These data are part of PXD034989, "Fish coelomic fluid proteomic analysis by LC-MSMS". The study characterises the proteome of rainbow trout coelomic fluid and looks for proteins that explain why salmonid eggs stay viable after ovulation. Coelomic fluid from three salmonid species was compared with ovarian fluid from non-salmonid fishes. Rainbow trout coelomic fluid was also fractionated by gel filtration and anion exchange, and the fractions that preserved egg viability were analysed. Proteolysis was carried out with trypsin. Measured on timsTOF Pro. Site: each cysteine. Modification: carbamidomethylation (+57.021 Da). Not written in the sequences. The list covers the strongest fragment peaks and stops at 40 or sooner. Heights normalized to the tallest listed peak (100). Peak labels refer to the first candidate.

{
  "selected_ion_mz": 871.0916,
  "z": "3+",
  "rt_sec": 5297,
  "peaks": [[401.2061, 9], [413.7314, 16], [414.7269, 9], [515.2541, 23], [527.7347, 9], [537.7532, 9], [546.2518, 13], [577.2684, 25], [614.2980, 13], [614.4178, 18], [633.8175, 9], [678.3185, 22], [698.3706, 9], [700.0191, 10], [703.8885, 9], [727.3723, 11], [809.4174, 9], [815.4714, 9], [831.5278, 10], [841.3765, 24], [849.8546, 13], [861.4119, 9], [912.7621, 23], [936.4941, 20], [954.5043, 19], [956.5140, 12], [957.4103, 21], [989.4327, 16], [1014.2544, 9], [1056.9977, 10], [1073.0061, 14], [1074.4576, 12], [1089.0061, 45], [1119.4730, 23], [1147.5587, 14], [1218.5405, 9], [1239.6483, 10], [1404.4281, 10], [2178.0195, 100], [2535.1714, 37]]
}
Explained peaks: y4 (515.2541); b6 (614.2980); y5 (678.3185); b7 (727.3723); b8-NH3 (809.4174); y6 (841.3765); b9-H2O (936.4941); b9 (954.5043); y8 (1119.4730); y9 (1218.5405)
Call: QISPMGLVQPAAAEVYDYYNPER
Estimated confidence: 0.90
Calculated mass: 2610.2424 Da; Precursor mass error: +4.0 ppm; Intensity explained: 25%; Residues the ladder does not order: Q1-G6, V8-Q9, P10-E14, Y16-D17, N20-R23